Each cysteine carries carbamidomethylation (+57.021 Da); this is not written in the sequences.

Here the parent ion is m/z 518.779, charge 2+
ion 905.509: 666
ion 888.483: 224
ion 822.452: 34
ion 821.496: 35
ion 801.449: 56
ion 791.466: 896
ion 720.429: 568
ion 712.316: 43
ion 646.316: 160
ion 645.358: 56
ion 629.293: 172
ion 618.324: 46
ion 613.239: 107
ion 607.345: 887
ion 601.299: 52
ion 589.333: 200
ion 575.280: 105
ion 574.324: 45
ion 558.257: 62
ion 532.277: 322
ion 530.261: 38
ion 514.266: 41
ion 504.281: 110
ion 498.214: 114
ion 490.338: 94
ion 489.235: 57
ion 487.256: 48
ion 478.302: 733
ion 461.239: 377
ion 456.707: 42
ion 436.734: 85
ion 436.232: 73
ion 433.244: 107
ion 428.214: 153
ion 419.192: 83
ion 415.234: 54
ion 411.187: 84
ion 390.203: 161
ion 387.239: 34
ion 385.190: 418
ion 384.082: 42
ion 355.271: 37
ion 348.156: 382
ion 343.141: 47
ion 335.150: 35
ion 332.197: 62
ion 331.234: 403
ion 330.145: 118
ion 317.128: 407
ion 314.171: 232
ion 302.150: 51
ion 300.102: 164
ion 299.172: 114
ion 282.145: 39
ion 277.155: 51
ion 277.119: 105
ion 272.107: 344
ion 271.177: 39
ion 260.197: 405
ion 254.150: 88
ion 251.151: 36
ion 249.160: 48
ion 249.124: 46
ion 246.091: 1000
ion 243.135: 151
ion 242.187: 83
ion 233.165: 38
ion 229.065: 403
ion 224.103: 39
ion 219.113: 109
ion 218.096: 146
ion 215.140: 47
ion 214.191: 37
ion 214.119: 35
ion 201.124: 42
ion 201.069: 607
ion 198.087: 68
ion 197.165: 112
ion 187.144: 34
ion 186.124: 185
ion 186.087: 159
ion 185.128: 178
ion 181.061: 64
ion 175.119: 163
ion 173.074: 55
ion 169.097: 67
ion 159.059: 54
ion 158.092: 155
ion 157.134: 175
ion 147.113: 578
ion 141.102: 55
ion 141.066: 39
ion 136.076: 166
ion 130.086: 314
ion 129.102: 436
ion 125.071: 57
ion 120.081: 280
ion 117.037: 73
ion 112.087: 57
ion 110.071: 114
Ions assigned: 147.113 -> y1, 260.197 -> y2, 331.234 -> y3, 478.302 -> y4, 607.345 -> y5, 720.429 -> y6, 791.466 -> y7, 905.509 -> y8, 246.091 -> b2, 317.128 -> b3, 129.102 -> y1-H2O, 130.086 -> y1-NH3, 242.187 -> y2-H2O, 589.333 -> y5-H2O, 888.483 -> y8-NH3, 229.065 -> b2-NH3, 300.102 -> b3-NH3, 218.096 -> a2, 157.134 -> int. AL-CO, 158.092 -> int. NA-CO, 185.128 -> int. AL, 186.087 -> int. NA, 215.140 -> int. LE-CO, 219.113 -> int. FA, 243.135 -> int. LE, 249.124 -> int. EF-CO, 277.119 -> int. EF, 299.172 -> int. NAL, 314.171 -> int. ALE, 330.145 -> int. EFA-H2O, 332.197 -> int. FAI, 348.156 -> int. EFA, 390.203 -> int. LEF, 428.214 -> int. NALE, 461.239 -> int. ALEF, 120.081 -> immonium F
Peptide call: MNALEFAIK
Conf.: 99%
Modifications: none
Intensity explained: 67%
Neutral mass: 1035.543 Da
Residues whose order the peaks leave open: none

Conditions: Protein cleavage by trypsin. Measured on Orbitrap Exploris 480 (HCD).